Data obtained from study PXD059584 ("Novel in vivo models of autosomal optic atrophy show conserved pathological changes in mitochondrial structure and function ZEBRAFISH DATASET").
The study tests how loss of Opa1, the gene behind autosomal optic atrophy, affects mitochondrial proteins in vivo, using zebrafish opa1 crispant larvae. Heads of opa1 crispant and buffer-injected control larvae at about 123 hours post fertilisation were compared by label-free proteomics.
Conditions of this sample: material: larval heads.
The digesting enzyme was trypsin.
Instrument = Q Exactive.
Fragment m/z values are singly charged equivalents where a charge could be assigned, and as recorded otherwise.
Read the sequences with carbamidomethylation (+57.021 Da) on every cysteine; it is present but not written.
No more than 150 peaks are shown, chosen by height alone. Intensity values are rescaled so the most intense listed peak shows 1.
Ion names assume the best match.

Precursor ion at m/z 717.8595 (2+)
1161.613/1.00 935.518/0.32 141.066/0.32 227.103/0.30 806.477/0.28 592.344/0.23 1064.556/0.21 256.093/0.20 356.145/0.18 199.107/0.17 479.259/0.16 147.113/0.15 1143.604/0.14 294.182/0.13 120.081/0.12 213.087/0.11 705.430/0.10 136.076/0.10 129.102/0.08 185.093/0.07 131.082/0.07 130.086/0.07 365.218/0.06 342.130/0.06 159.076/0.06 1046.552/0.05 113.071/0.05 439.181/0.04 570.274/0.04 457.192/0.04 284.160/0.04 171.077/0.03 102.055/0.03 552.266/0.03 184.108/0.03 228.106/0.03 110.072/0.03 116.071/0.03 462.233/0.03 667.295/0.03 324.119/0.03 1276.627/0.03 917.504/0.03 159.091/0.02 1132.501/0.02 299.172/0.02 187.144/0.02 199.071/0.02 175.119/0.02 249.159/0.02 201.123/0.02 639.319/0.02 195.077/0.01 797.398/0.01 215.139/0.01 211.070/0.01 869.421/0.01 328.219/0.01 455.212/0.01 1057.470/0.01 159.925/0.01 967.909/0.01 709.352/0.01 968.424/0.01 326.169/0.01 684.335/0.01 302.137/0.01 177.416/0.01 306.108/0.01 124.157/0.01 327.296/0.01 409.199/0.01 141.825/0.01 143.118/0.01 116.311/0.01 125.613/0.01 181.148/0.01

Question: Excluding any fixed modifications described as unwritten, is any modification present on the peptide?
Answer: No reportable modification.

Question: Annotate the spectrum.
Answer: y1+ +K at 147.113, y2+ +F at 294.182, y3+ +A at 365.218, y4+ +N at 479.259, y5+ +L at 592.344, y6+ +I at 705.430, y7+ +T at 806.477, y8+ +E at 935.518, y9+ +E at 1064.556, y10+ +P at 1161.613, b2+ +GT at 159.076, y1-H2O+ at 129.102, y1-NH3+ at 130.086, y4-NH3+ at 462.233, y8-H2O+ at 917.504, y9-H2O+ at 1046.552, y10-H2O+ at 1143.604, b2-H2O+ at 141.066, b3-H2O+ at 256.093, a2+ at 131.082, internal DP-CO at 185.093, internal TI-CO at 187.144, internal PE-CO at 199.107, internal DP at 213.087, internal TI at 215.139, internal PE at 227.103, internal LNA at 299.172, internal DPE-H2O at 324.119, internal DPE at 342.130, internal PEE at 356.145, internal PEET at 457.192, internal PEETI at 570.274, Imm-E at 102.055, Imm-F at 120.081, internal PE iso1 at 228.106

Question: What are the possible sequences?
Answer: GTDPEETILNAFK
Probability correct: 99%